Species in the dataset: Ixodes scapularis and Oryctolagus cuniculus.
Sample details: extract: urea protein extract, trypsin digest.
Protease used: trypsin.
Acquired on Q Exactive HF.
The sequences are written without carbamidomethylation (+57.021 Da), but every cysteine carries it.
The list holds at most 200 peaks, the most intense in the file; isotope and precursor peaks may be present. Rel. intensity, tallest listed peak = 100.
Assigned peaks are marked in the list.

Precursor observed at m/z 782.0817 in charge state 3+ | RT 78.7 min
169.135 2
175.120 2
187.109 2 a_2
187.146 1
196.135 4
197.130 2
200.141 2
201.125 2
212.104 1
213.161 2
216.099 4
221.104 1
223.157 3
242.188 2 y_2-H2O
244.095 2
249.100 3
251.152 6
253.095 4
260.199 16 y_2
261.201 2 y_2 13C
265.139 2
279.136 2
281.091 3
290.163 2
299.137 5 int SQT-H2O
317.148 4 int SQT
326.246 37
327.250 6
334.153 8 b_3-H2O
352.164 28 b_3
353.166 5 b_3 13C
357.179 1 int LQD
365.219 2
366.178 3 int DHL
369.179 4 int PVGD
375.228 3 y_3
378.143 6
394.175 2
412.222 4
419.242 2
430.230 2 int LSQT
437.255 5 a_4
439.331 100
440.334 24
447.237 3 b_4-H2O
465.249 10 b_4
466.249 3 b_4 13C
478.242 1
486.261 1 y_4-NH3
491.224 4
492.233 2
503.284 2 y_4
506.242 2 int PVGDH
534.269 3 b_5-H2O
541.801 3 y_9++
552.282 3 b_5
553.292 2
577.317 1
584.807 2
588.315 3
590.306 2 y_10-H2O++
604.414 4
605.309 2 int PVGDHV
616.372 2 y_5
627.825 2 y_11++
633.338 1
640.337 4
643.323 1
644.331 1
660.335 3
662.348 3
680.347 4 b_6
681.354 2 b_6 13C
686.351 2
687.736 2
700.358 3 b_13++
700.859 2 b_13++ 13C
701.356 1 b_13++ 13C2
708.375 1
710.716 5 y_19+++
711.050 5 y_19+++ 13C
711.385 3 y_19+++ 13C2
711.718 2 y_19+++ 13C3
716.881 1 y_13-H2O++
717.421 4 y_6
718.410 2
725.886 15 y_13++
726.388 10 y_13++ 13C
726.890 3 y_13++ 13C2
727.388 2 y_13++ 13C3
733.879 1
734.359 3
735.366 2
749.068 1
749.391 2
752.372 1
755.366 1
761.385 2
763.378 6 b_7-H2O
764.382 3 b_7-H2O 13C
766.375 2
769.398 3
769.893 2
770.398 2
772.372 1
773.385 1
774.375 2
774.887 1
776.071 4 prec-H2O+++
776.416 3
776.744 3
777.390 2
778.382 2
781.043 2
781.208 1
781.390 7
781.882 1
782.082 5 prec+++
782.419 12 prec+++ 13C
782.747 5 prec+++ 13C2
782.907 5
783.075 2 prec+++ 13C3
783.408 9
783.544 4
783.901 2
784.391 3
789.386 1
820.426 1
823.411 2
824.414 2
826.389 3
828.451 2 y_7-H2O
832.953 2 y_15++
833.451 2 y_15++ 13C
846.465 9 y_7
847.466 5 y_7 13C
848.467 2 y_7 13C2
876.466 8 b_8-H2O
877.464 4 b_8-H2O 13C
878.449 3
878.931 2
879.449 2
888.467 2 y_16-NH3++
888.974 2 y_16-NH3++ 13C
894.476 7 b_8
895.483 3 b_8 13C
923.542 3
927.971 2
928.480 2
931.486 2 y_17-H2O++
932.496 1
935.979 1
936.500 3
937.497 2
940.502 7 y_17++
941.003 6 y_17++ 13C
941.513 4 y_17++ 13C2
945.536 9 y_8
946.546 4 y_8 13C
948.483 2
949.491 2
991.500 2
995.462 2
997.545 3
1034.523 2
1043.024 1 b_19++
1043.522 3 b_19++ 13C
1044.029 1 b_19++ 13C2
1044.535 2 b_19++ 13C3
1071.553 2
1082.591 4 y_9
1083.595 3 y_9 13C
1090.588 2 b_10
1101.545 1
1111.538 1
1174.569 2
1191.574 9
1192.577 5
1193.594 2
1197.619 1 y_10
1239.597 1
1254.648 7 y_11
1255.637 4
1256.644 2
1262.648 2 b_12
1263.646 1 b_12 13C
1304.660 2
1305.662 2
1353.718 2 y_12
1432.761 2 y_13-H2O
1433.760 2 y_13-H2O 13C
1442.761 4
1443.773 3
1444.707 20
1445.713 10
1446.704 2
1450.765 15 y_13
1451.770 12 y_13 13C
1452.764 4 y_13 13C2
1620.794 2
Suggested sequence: VDHLSQTLPVGDHVETLQDLK
Estimated confidence: secure
Alternative assignments: n/a
Modified residues: none
Precursor mass error: +6.9 ppm
Share of listed intensity explained: 44%
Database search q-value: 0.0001
From protein: Hemelipoglycoprotein, putative (IscW_ISCW021709, B7Q406)
Position in protein: 281-301
Protein's organism: Ixodes scapularis
Measured neutral mass: 2343.223 Da
Order not shown by the fragments: V1-D2, T7-L8, L20-K21